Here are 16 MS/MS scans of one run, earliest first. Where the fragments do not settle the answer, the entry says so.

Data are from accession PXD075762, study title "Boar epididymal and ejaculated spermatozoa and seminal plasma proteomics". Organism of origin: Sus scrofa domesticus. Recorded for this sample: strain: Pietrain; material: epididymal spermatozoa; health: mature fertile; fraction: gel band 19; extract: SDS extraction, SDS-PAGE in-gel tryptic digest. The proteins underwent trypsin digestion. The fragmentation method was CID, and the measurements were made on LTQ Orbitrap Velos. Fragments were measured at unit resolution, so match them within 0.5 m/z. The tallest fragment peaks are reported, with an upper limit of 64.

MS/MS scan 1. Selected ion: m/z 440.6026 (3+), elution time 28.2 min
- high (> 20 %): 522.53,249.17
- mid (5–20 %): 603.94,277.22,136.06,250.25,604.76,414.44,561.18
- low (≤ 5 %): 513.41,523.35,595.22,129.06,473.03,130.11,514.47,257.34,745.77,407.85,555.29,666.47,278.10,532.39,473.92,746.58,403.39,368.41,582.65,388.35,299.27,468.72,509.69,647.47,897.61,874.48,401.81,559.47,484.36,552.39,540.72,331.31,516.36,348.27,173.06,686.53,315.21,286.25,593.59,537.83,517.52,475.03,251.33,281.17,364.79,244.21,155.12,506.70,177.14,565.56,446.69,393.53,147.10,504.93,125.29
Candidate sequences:
1. LYVAKVEELKK (99%)
Mods: none
Formula: C62H106N14O17
Monoisotopic mass: 1318.7860 Da
Share of listed intensity explained: 60%
Order taken from the database: A4-E8, L9-K11
Assignments: 388.35 [y3 +LKK] | 473.03 [y8++] | 522.53 [y9++ +V] | 603.94 [y10++ +Y] | 277.22 [b2 +LY] | 129.06 [y1-H2O] | 513.41 [y9-H2O++] | 249.17 [a2] | 136.06 [imm Y]

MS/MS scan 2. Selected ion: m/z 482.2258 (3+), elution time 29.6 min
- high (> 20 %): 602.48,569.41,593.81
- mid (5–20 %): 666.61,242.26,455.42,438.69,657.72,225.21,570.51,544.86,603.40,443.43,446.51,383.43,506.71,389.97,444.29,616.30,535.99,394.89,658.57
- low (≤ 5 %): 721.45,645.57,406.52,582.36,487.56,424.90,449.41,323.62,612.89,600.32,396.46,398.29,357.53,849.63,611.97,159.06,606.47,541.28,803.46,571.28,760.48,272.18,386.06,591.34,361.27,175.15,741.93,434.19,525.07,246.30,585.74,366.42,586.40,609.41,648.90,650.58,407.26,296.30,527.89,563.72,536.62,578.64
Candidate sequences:
1. LQDDGM(ox)TVWHAR (99%)
Mods: oxidation on M6
Formula: C61H93N19O20S
Monoisotopic mass: 1443.6565 Da
Share of listed intensity explained: 51%
Order taken from the database: D3-V8
Assignments: 175.15 [y1 +R] | 246.30 [y2 +A] | 383.43 [y3 +H] | 569.41 [y4 +W] | 602.48 [y10++] | 666.61 [y11++ +Q] | 242.26 [b2 +LQ] | 438.69 [b8++] | 225.21 [b2-NH3] | 455.42 [b4-NH3] | 657.72 [y11-H2O++ or y11-NH3++] | 570.51 [y4 isotope]

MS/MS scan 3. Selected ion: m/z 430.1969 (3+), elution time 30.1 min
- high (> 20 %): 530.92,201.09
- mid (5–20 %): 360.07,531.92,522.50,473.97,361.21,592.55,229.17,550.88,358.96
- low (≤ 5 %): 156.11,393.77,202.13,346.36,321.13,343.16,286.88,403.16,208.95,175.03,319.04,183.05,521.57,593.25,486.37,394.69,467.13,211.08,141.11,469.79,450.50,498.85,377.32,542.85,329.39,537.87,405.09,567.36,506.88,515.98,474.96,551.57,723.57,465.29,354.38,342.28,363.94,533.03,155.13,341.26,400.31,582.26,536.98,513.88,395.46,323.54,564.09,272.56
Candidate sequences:
1. DINC(cam)DVM(ox)IHR (99%)
Mods: carbamidomethylation on C4 and oxidation on M7
Formula: C51H85N17O18S2
Monoisotopic mass: 1287.5700 Da
Share of listed intensity explained: 53%
Order taken from the database: D1-I2, D5-V6, M7-H9
Assignments: 175.03 [y1 +R] | 286.88 [y4++ +M(ox)IH] | 393.77 [y6++ +DV] | 473.97 [y7++ +C(cam)] | 530.92 [y8++ +N] | 229.17 [b2 +DI] | 343.16 [b3 +N] | 201.09 [a2]

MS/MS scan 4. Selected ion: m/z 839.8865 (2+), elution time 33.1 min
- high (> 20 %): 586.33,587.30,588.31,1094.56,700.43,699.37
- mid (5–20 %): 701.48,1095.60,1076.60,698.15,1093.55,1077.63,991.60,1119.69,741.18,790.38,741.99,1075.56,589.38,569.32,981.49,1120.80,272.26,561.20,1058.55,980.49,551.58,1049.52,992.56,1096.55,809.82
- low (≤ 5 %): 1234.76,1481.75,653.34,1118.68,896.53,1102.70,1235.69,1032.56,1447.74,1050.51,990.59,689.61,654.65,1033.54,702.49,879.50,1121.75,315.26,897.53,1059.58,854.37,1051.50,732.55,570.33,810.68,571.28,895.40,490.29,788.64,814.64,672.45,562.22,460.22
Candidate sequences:
1. TPSC(cam)DQYKLPGC(cam)PR (90%)
Mods: carbamidomethylation on C4 and carbamidomethylation on C12
Formula: C70H111N21O23S2
Monoisotopic mass: 1677.7603 Da
Share of listed intensity explained: 33%
Order taken from the database: T1-P2, S3-D5, Y7-K8, P10-C12, P13-R14
Assignments: 272.26 [y2 +PR] | 586.33 [y5 +PGC(cam)] | 699.37 [y6 +L] | 990.59 [y8 +YK] | 1118.68 [y9 +Q] | 741.18 [y12++ +SC(cam)D] | 561.20 [b5] | 980.49 [b8 +QYK] | 1093.55 [b9 +L] | 569.32 [y5-NH3] | 1075.56 [b9-H2O] | 1076.60 [b9-NH3] | 562.22 [b5 isotope] | 570.33 [y5-NH3 isotope]

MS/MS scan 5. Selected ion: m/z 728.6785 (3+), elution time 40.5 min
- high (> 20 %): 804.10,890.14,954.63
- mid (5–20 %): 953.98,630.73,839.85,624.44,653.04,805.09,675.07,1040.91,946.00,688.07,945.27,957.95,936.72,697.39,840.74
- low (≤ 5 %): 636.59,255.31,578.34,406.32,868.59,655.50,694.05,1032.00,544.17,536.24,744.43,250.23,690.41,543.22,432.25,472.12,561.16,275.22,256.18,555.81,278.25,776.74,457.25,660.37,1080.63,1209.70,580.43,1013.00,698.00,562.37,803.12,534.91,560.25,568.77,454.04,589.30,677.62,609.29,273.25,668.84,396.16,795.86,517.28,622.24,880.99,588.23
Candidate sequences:
1. NYQTAPFDSRFPNQNQTR (90%)
Mods: none
Formula: C94H138N30O31
Monoisotopic mass: 2183.0144 Da
Share of listed intensity explained: 49%
From protein: Cytochrome c oxidase subunit 6B1 (COX6B, A0A8D2CDK2)
Order taken from the database: N1-Y2, P6-D8, S9-R18
Assignments: 624.44 [y10++] | 804.10 [y13++ +PFD] | 839.85 [y14++ +A] | 890.14 [y15++ +T] | 953.98 [y16++ +Q] | 278.25 [b2 +NY] | 406.32 [b3 +Q] | 578.34 [b5 +TA] | 250.23 [a2] | 630.73 [y16-H2O+++ or y16-NH3+++]

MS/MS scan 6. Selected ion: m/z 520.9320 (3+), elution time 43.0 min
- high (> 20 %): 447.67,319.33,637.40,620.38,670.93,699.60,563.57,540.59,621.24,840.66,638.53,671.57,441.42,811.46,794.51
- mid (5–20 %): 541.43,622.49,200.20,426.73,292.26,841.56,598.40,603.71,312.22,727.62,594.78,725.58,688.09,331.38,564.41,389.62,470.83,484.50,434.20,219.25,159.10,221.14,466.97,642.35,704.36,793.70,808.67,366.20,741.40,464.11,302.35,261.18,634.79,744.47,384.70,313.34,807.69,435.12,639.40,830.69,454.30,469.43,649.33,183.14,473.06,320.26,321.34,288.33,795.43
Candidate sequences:
1. YGPYSSVGLPVEHR (99%)
Mods: none
Formula: C71H105N19O21
Monoisotopic mass: 1559.7732 Da
Share of listed intensity explained: 42%
From protein: Uncharacterized protein (C14H10orf53, A0A8D0YBE8)
Order taken from the database: P3-G8, P10-V11, H13-R14
Assignments: 312.22 [y2 +HR] | 441.42 [y3 +E] | 637.40 [y5 +PV] | 319.33 [y5++] | 670.93 [y12++] | 447.67 [y12+++] | 699.60 [y13++ +G] | 221.14 [b2 +YG] | 811.46 [b8] | 620.38 [y5-NH3] | 540.59 [y10++ or y4] | 638.53 [y5 isotope]

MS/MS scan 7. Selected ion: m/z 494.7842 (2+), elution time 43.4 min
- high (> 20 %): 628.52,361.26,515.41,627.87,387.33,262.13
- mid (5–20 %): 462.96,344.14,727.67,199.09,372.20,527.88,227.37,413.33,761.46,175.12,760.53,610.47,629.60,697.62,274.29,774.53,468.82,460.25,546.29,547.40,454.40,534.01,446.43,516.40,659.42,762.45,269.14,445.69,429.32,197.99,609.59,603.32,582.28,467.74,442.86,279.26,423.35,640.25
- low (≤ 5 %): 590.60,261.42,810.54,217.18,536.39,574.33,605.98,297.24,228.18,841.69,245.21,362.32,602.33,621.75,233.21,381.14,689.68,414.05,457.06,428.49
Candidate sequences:
1. M(ox)NVLQIVR (99%)
Mods: oxidation on M1
Formula: C42H77N13O12S
Monoisotopic mass: 987.5535 Da
Share of listed intensity explained: 48%
Order taken from the database: none
Assignments: 175.12 [y1 +R] | 274.29 [y2 +V] | 387.33 [y3 +I] | 515.41 [y4 +Q] | 628.52 [y5 +L] | 727.67 [y6 +V] | 841.69 [y7 +N] | 262.13 [b2 +M(ox)N] | 361.26 [b3 +V] | 602.33 [b5 +LQ] | 610.47 [y5-H2O] | 245.21 [b2-NH3] | 344.14 [b3-NH3] | 362.32 [b3 isotope] | 516.40 [y4 isotope] | 629.60 [y5 isotope]

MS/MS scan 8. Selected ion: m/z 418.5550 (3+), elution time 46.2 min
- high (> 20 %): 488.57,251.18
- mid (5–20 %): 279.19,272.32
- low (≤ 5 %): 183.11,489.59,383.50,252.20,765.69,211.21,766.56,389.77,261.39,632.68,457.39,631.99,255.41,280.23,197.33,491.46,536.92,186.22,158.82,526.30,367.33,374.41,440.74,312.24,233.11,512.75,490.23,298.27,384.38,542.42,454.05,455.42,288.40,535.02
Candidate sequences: unidentified

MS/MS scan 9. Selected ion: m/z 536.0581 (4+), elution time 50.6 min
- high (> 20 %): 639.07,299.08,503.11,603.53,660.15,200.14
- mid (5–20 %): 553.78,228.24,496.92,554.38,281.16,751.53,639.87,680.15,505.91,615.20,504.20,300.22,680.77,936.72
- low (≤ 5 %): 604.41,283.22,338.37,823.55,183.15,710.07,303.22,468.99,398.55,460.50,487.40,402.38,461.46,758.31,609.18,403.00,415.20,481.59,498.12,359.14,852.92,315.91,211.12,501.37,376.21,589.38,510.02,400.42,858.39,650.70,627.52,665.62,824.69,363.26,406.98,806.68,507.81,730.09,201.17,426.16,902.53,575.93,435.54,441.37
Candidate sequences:
1. NLAEKAPVLVNAAVTYSKPR (99%)
Mods: none
Formula: C96H161N27O28
Monoisotopic mass: 2140.2004 Da
Share of listed intensity explained: 60%
From protein: ATP synthase F(0) complex subunit g, mitochondrial (ATP5MG, A0A287A725)
Order taken from the database: N1-L2, E4-A6, P7-V8, A12-V14, T15-Y16, K18-R20
Assignments: 400.42 [y3 +KPR] | 487.40 [y4 +S] | 751.53 [y6 +TY] | 496.92 [y9++ +AAV] | 553.78 [y10++ +N] | 603.53 [y11++ +V] | 660.15 [y12++ +L] | 639.07 [y18+++] | 228.24 [b2 +NL] | 299.08 [b3 +A] | 627.52 [b6 +EKA] | 823.55 [b8 +PV] | 936.72 [b9 +L] | 281.16 [b3-H2O] | 200.14 [a2] | 824.69 [b8 isotope]

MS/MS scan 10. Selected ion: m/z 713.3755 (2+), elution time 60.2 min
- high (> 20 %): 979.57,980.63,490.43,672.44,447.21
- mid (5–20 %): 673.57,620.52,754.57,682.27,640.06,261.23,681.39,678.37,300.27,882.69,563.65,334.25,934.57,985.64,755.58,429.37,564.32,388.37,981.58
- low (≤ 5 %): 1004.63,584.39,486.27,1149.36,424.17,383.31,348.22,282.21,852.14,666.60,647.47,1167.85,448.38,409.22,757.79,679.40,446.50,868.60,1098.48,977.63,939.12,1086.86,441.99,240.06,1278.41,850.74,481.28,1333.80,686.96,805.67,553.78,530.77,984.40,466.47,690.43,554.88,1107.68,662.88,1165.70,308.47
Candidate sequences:
1. SVLM(ox)PPIPLDGDR (90%)
Mods: oxidation on M4
Formula: C62H104N16O20S
Monoisotopic mass: 1424.7334 Da
Share of listed intensity explained: 58%
From protein: Serine/threonine-protein phosphatase with EF-hands (PPEF1, A0A8D1HS82)
Order taken from the database: S1-V2, P6-I7, P8-R13
Assignments: 672.44 [y6] | 882.69 [y8 +PI] | 979.57 [y9 +P] | 490.43 [y9++] | 620.52 [y11++ +LM(ox)] | 300.27 [b3 +SVL] | 447.21 [b4 +M(ox)] | 754.57 [b7 +PPI] | 282.21 [b3-H2O] | 429.37 [b4-H2O] | 448.38 [b4 isotope] | 755.58 [b7 isotope] | 980.63 [y9 isotope]

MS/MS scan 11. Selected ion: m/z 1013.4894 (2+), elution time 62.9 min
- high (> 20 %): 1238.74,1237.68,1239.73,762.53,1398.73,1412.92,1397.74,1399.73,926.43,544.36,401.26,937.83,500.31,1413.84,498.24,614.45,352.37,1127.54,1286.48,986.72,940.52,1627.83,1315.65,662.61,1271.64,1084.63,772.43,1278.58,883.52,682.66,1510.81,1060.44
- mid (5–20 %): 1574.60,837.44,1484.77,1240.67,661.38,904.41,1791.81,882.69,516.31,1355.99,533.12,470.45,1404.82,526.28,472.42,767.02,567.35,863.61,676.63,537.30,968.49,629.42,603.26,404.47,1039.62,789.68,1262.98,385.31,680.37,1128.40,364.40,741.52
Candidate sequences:
1. ELC(cam)LLC(cam)PGDSPAVAAAPER (90%)
Mods: carbamidomethylation on C3 and carbamidomethylation on C6
Formula: C85H140N24O29S2
Monoisotopic mass: 2024.9659 Da
Share of listed intensity explained: 33%
Order taken from the database: E1-L4, P7-D9, S10-V13, P17-R19
Assignments: 401.26 [y3 +PER] | 472.42 [y4 +A] | 614.45 [y6 +AA] | 968.49 [y10] | 1237.68 [y13 +PGD] | 1397.74 [y14 +C(cam)] | 1510.81 [y15 +L] | 516.31 [b4] | 629.42 [b5 +L] | 1412.92 [b13] | 526.28 [y5-NH3] | 883.52 [y17-H2O++] | 385.31 [b3-H2O] | 498.24 [b4-H2O] | 772.43 [b6-NH3] | 1127.54 [b10-H2O] | 1128.40 [b10-H2O isotope] | 1398.73 [y14 isotope] | 1413.84 [b13 isotope]

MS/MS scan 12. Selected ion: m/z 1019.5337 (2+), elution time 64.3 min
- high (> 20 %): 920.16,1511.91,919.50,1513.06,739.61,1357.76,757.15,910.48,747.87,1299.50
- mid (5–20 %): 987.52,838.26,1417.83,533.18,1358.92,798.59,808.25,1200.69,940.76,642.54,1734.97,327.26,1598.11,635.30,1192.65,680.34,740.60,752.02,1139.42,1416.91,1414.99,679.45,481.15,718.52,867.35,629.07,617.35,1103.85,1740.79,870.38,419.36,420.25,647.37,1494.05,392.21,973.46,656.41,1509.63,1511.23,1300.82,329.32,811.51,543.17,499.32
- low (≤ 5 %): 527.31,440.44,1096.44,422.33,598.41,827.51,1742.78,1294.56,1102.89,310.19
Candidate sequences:
1. AEPQTPGPGTYTVPSLLGPR (99%)
Mods: none
Formula: C91H144N24O29
Monoisotopic mass: 2037.0531 Da
Share of listed intensity explained: 45%
From protein: Ciliary microtubule associated protein 1B (CIMAP1B, F1RXT6)
Order taken from the database: A1-P3, Q4-T5, P8-T10, Y11-T12, S15-L17, G18-R20
Assignments: 329.32 [y3 +GPR] | 642.54 [y6 +SLL] | 739.61 [y7 +P] | 1102.89 [y10 +YTV] | 1357.76 [y13 +PGT] | 679.45 [y13++] | 1414.99 [y14 +G] | 1511.91 [y15 +P] | 1740.79 [y17 +QT] | 527.31 [b5] | 1200.69 [b12] | 1299.50 [b13 +V] | 1494.05 [y15-H2O] | 499.32 [a5] | 919.50 [y18++ or b10-NH3] | 740.60 [y7 isotope] | 1358.92 [y13 isotope] | 1513.06 [y15 isotope]

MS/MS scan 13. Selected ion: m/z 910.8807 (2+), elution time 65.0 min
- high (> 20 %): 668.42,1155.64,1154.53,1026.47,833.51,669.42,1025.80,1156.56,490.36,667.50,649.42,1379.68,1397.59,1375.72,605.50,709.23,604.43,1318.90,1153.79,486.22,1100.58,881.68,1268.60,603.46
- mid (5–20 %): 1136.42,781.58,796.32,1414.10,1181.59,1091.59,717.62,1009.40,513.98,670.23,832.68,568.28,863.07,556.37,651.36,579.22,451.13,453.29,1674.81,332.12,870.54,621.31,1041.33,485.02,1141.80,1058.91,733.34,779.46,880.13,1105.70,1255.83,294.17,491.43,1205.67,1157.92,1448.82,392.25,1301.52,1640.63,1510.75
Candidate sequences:
1. SEDDGYEEDINFLM(ox)K (99%)
Mods: oxidation on M14
Formula: C77H113N17O32S
Monoisotopic mass: 1819.7458 Da
Share of listed intensity explained: 28%
Order taken from the database: S1-D3, D4-Y6, E8-D9, N11-L13
Assignments: 294.17 [y2 +M(ox)K] | 668.42 [y5 +NFL] | 781.58 [y6 +I] | 1025.80 [y8 +ED] | 1154.53 [y9 +E] | 332.12 [b3 +SED] | 667.50 [b6 +DGY] | 796.32 [b7 +E] | 1153.79 [b10 +EDI] | 1674.81 [b14] | 486.22 [b5-H2O] | 649.42 [b6-H2O] | 1510.75 [b13-NH3]

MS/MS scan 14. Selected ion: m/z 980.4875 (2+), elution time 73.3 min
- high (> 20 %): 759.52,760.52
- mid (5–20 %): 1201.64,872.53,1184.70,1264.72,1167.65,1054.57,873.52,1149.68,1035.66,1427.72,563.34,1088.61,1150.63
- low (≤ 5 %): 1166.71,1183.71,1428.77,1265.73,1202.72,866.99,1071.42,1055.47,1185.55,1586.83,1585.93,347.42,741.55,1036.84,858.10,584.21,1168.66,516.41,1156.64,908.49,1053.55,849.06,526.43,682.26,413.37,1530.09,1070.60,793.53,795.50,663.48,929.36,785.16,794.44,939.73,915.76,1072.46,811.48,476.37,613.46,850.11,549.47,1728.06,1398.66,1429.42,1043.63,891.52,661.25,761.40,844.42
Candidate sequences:
1. INFGTYDNYIPVSELSK (99%)
Mods: none
Formula: C90H134N20O29
Monoisotopic mass: 1958.9626 Da
Share of listed intensity explained: 78%
From protein: Cylicin N-terminal domain-containing protein (A0A4X1VEE8)
Order taken from the database: I1-N2, G4-T5, P11-V12, E14-K17
Assignments: 476.37 [y4] | 563.34 [y5 +S] | 759.52 [y7 +PV] | 872.53 [y8 +I] | 1035.66 [y9 +Y] | 1149.68 [y10 +N] | 1264.72 [y11 +D] | 1427.72 [y12 +Y] | 1585.93 [y14 +GT] | 866.99 [y15++ +F] | 811.48 [b7] | 1088.61 [b9 +NY] | 1201.64 [b10 +I] | 741.55 [y7-H2O] | 858.10 [y15-H2O++] | 516.41 [b5-NH3] | 908.49 [b8-NH3] | 1071.42 [b9-NH3] | 1183.71 [b10-H2O] | 1184.70 [b10-NH3] | 760.52 [y7 isotope] | 873.52 [y8 isotope] | 1036.84 [y9 isotope] | 1072.46 [b9-NH3 isotope] | 1150.63 [y10 isotope] | 1185.55 [b10-NH3 isotope] | 1202.72 [b10 isotope] | 1265.73 [y11 isotope] | 1428.77 [y12 isotope] | 1586.83 [y14 isotope]

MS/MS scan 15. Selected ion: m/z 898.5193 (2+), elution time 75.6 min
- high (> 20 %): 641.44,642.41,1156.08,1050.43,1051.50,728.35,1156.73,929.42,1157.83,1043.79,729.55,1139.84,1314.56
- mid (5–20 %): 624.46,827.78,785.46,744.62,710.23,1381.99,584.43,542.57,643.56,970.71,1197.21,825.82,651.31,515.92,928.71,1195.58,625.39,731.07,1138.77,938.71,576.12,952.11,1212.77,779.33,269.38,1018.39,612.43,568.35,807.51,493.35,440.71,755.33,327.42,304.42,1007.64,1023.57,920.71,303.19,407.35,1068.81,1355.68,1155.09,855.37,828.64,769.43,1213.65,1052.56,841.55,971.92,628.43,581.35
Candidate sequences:
1. ALTADAVLLTVSGPALQR (90%)
Mods: none
Formula: C79H138N22O25
Monoisotopic mass: 1795.0203 Da
Share of listed intensity explained: 26%
From protein: Amine oxidase (IL4I1, A0A8D0TQD1)
Order taken from the database: A1-L8, P14-L16, Q17-R18
Assignments: 303.19 [y2 +QR] | 584.43 [y5 +PAL] | 641.44 [y6 +G] | 728.35 [y7 +S] | 827.78 [y8 +V] | 928.71 [y9 +T] | 755.33 [b8] | 1068.81 [b11 +LTV] | 1212.77 [b13 +SG] | 1023.57 [y10-H2O] | 624.46 [b7-H2O or y6-NH3] | 729.55 [y7 isotope] | 828.64 [y8 isotope] | 1213.65 [b13 isotope]

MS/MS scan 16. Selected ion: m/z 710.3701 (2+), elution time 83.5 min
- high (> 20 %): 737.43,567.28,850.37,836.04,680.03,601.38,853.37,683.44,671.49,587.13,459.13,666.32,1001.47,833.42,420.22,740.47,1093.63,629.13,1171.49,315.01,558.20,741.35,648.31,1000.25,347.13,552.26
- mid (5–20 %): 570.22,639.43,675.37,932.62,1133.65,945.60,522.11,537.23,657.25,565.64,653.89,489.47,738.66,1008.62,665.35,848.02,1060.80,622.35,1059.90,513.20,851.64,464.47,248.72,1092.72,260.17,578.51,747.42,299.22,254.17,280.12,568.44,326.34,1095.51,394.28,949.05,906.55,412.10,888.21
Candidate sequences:
1. (pyro)-QAAASSAIGLFC(cam)IK (99%)
Mods: cyclisation to pyroglutamate on the N-terminus and carbamidomethylation on C12
Formula: C63H102N16O19S
Monoisotopic mass: 1418.7228 Da
Share of listed intensity explained: 38%
Order taken from the database: Q1-A3, S6-A7, I13-K14
Assignments: 260.17 [y2 +IK] | 420.22 [y3 +C(cam)] | 567.28 [y4 +F] | 737.43 [y6 +GL] | 850.37 [y7 +I] | 1008.62 [y9 +SA] | 1095.51 [y10 +S] | 254.17 [b3 +(pyro)-QAA] | 412.10 [b5 +AS] | 570.22 [b7 +SA] | 683.44 [b8 +I] | 740.47 [b9 +G] | 853.37 [b10 +L] | 394.28 [b5-H2O] | 552.26 [b7-H2O] | 665.35 [b8-H2O] | 666.32 [b8-NH3] | 568.44 [y4 isotope]